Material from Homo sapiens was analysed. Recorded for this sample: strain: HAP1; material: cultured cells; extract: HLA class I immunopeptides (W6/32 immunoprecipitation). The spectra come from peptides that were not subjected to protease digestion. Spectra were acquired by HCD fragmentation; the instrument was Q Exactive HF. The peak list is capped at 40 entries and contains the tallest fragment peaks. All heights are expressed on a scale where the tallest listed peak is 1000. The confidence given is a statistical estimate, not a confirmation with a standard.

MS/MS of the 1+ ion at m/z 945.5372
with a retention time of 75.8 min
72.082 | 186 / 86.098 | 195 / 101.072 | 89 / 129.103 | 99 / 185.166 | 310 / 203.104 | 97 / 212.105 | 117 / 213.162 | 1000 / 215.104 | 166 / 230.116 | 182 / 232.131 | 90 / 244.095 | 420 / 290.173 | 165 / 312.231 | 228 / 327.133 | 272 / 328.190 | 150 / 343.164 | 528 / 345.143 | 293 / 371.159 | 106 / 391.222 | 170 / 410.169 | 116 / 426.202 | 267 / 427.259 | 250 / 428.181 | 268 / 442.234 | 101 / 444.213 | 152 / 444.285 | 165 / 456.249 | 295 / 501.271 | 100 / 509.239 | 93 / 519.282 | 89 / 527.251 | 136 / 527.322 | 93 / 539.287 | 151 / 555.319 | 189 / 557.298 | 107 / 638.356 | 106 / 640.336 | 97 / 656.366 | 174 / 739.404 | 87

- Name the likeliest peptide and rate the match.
  VLVDQTTGL
Estimated confidence: very high

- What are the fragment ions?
  * 290.173 = y3 +TGL
* 391.222 = y4 +T
* 519.282 = y5 +Q
* 213.162 = b2 +VL
* 312.231 = b3 +V
* 427.259 = b4 +D
* 555.319 = b5 +Q
* 656.366 = b6 +T
* 501.271 = y5-H2O
* 638.356 = b6-H2O
* 739.404 = b7-H2O
* 185.166 = a2
* 527.322 = a5
* 203.104 = internal-TT
* 212.105 = internal-QT-H2O
* 215.104 = internal-VD
* 230.116 = internal-QT
* 244.095 = internal-DQ
* 327.133 = internal-DQT-H2O
* 328.190 = internal-LVD
* 343.164 = internal-VDQ
* 345.143 = internal-DQT
* 444.213 = internal-VDQT
* 456.249 = internal-LVDQ
* 72.082 = imm. V
* 86.098 = imm. L/I
* 101.072 = imm. Q

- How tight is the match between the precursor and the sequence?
  By calculation the m/z is 945.5251, which means an error of +12.8 ppm.